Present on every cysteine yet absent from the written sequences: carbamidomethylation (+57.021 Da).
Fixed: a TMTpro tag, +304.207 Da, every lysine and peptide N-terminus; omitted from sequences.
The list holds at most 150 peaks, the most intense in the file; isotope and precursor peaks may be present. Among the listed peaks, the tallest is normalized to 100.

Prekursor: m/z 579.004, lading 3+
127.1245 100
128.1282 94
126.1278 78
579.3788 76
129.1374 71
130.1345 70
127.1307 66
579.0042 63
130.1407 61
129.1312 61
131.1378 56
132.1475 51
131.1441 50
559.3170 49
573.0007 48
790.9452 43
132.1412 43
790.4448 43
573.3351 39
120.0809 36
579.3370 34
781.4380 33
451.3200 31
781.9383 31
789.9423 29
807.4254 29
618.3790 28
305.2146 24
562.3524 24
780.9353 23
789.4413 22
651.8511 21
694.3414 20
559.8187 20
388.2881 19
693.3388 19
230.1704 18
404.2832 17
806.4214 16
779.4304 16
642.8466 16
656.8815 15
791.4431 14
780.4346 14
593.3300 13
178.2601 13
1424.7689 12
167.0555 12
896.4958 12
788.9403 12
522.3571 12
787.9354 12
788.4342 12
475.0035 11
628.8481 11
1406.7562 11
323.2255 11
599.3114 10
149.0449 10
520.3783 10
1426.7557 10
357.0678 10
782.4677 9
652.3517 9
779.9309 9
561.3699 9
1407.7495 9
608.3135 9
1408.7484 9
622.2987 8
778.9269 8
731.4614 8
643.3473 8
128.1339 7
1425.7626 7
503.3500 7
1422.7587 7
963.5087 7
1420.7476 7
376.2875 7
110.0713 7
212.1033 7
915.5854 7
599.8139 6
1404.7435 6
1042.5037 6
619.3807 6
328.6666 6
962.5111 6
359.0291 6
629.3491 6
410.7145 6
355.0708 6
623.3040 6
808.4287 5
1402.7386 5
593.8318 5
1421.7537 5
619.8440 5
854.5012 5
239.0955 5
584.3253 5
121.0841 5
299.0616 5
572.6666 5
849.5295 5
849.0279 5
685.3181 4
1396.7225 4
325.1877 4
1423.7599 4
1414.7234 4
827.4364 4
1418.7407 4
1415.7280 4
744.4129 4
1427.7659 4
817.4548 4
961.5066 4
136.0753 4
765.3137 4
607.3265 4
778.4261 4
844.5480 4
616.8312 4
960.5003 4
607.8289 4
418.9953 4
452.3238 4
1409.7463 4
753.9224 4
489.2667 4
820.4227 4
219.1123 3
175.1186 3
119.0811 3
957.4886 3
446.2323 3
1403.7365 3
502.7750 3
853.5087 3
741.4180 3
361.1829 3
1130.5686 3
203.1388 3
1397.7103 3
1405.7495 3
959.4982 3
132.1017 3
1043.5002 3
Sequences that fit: none found
Observed mass: 1733.990 Da

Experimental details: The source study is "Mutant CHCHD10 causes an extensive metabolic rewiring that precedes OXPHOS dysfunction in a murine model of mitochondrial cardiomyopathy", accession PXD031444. Sample species: Mus musculus. The sample: material: heart. Enzyme used for proteolysis: trypsin. Acquisition details: instrument Orbitrap Fusion Lumos, fragmentation HCD.